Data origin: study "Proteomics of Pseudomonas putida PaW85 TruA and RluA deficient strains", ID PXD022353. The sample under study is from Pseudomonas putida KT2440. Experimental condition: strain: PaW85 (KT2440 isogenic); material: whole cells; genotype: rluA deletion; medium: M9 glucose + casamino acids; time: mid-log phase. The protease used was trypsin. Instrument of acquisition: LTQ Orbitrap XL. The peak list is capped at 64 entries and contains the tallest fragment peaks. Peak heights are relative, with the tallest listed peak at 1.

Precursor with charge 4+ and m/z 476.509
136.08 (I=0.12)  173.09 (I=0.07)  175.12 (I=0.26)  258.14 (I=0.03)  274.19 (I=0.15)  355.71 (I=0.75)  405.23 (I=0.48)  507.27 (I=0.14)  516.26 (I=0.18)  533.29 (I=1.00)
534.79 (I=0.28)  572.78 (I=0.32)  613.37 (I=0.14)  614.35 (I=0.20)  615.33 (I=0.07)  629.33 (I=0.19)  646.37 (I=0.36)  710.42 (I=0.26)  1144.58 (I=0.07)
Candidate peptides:
- LKKDPTTGDGMLLQMVR, 90%
Modified residues: none
Bond coverage: 7 of 16
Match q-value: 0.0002
Taxon: Pseudomonas putida
Order taken from the database: L1-G10
Marked peaks:
136.08 (I=0.12) [?]  173.09 (I=0.07) [?]  175.12 (I=0.26) [y1]  258.14 (I=0.03) [?]  274.19 (I=0.15) [y2]  355.71 (I=0.75) [?]  405.23 (I=0.48) [y3]  507.27 (I=0.14) [b10^2+]  516.26 (I=0.18) [y4-17]  533.29 (I=1.00) [y4]
534.79 (I=0.28) [?]  572.78 (I=0.32) [b11^2+]  613.37 (I=0.14) [?]  614.35 (I=0.20) [?]  615.33 (I=0.07) [?]  629.33 (I=0.19) [b12^2+]  646.37 (I=0.36) [y5]  710.42 (I=0.26) [?]  1144.58 (I=0.07) [b11]